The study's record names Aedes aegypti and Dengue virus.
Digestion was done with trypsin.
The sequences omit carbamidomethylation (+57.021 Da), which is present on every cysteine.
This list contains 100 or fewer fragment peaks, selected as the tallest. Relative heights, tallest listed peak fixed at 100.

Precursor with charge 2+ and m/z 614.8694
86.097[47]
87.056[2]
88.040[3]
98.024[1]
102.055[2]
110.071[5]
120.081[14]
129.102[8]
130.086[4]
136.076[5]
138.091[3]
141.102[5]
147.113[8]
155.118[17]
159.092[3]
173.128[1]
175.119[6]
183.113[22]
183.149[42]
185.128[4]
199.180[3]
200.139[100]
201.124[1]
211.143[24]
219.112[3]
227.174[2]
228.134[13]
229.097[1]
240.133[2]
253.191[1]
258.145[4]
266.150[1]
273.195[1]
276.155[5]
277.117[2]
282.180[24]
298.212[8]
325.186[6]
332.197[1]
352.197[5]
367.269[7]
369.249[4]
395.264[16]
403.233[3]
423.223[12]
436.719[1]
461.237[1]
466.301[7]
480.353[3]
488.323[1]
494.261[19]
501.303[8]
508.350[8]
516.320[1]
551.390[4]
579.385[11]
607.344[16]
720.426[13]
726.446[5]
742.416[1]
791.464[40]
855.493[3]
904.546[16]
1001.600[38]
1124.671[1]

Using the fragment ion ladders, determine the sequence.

The precursor is at m/z 614.8694, its charge is 2+, and its neutral mass is 1227.724 Da.

y ions in order from the C-terminus, measured from water plus a proton (19.018):
y1 147.113: +128.095 = K
y2 276.155: +129.042 = E
y3 423.223: +147.068 = F
y4 494.261: +71.038 = A
y5 607.344: +113.083 = L/I
y6 720.426: +113.082 = L/I
y7 791.464: +71.038 = A
y8 904.546: +113.082 = L/I
y9 1001.600: +97.054 = P
Last y -> MH+ (whole peptide): 227.13 = a gap consistent with A + R, or L/I + N, or Q + V

b ladder, starting at 1.007 for a proton, read from the N-terminus:
b2 228.134: +227.127 = a gap consistent with A + R, or L/I + N, or Q + V
b3 325.186: +97.052 = P

Partial sequence: {227.127}PLALLAFEK. L stands for leucine or isoleucine, which have the same mass.

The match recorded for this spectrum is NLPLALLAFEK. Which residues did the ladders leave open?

Gap 227.127 -> NL (227.127)
Total: 1227.723 Da calculated, 1227.724 Da from the precursor.

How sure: very high, 99%
Ions assigned: 86.097 = L/I immonium, 87.056 = a1, 102.055 = E immonium, 120.081 = F immonium, 129.102 = y1-18, 130.086 = y1-17, 147.113 = y1, 183.149 = internal LP-28, 185.128 = internal LA, 199.180 = internal LL-28, 200.139 = a2, 211.143 = internal LP, 219.112 = internal AF, 227.174 = internal LL, 228.134 = b2, 258.145 = y2-18, 276.155 = y2, 277.117 = internal FE, 282.180 = internal PLA, 298.212 = internal LAL, 325.186 = b3, 332.197 = internal LAF, 369.249 = internal ALLA, 395.264 = internal LPLA, 423.223 = y3, 461.237 = internal LAFE, 494.261 = y4, 501.303 = y9(2+), 508.350 = internal PLALL, 579.385 = internal PLALLA, 607.344 = y5, 720.426 = y6, 791.464 = y7, 904.546 = y8, 1001.600 = y9